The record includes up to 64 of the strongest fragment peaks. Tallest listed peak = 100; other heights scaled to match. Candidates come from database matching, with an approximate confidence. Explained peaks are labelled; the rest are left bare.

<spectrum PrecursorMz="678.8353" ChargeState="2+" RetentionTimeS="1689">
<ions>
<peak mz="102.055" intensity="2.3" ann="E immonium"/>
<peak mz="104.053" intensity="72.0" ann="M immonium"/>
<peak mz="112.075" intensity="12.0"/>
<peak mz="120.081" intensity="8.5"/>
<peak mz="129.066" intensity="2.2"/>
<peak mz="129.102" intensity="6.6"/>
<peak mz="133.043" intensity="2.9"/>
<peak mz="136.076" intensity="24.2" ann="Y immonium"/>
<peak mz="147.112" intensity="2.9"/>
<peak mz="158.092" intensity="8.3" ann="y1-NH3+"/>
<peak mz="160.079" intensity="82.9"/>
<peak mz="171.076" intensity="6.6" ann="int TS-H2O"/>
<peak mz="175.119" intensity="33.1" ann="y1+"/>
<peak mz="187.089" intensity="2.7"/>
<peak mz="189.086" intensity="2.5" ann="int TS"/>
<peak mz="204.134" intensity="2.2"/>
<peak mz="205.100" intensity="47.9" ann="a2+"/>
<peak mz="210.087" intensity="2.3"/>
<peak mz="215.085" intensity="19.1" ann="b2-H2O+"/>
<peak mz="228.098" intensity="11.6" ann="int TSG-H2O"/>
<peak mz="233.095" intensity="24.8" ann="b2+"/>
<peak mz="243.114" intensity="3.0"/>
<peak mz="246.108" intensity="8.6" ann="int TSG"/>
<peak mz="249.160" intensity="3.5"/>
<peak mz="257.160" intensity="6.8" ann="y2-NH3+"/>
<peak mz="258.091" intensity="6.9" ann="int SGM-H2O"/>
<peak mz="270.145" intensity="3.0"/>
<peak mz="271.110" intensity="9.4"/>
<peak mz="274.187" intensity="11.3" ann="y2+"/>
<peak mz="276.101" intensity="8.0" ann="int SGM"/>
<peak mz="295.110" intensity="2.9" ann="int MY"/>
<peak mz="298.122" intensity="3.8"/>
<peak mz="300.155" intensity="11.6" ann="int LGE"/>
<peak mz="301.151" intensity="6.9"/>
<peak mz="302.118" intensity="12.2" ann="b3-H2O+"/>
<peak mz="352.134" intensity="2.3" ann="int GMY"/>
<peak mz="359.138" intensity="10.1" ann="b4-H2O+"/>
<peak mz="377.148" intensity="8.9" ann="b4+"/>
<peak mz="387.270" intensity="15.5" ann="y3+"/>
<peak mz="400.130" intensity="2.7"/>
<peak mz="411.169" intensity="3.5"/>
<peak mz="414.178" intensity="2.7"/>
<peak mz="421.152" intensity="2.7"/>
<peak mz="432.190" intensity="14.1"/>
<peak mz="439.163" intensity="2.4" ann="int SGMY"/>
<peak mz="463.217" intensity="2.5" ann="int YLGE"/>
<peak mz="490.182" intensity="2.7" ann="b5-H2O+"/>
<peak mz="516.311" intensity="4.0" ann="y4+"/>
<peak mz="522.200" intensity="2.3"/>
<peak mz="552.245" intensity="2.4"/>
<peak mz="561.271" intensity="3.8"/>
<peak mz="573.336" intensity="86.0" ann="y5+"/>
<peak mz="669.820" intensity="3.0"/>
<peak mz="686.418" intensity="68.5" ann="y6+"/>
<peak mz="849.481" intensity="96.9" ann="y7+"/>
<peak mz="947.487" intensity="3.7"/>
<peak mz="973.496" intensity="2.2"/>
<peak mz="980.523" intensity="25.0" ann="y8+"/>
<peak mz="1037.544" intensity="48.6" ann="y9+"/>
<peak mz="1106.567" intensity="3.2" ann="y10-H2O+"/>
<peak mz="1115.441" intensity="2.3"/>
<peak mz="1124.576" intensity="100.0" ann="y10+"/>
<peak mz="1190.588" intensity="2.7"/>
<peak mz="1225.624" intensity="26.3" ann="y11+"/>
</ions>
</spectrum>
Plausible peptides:
1. MTSGMYLGEIVR | almost certain, 99%
Elemental formula: C58H97N15O18S2
Calculated mass: 1355.6577 Da
Precursor mass error: -1.2 ppm
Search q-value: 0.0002
Taxon: Homo sapiens
Measured neutral mass: 1355.656 Da
Residues whose order the peaks leave open: none

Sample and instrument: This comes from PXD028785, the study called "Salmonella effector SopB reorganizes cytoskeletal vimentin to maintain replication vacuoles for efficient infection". The analysed material came from Homo sapiens. Digested with trypsin. Instrument and fragmentation method: Q Exactive HF, HCD.